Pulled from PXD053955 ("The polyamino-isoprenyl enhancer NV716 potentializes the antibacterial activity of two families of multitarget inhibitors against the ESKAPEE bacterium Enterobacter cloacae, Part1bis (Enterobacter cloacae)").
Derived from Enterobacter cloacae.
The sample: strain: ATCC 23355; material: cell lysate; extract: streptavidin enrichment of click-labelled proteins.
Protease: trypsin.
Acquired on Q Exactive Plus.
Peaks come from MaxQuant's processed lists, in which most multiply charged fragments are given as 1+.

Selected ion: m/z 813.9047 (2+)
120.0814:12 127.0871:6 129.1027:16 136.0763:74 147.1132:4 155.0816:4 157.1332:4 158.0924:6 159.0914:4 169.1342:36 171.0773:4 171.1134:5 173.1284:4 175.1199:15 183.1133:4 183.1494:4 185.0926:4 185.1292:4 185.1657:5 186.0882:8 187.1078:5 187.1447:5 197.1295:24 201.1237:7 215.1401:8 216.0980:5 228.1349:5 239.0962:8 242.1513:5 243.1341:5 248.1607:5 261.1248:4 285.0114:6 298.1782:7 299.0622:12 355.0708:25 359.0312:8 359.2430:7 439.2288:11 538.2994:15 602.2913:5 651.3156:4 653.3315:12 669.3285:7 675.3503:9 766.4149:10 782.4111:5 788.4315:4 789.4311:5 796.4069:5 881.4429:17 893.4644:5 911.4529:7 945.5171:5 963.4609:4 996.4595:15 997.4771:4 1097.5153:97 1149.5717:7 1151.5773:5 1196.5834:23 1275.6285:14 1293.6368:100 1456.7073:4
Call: LGYPVTDDLDVYTR, probability 0.99
Mods: none | Molecular formula: C73H111N17O25 | Monoisotopic mass: 1625.7937 Da | Matched intensity: 65% | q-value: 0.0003 | Measured neutral mass: 1625.795 Da
Fragment matches: 136.0763 imm. Y, 158.0924 y1-NH3+, 169.1342 PV-CO internal, 171.1134 b2+, 173.1284 VT-CO internal, 175.1199 y1+, 183.1133 VT-H2O internal, 197.1295 PV internal, 201.1237 VT internal, 261.1248 YP internal, 298.1782 PVT internal, 439.2288 y3+, 538.2994 y4+, 653.3315 y5+, 766.4149 y6+, 881.4429 y7+, 996.4595 y8+, 1097.5153 y9+, 1196.5834 y10+, 1275.6285 y11-H2O+, 1293.6368 y11+, 1456.7073 y12+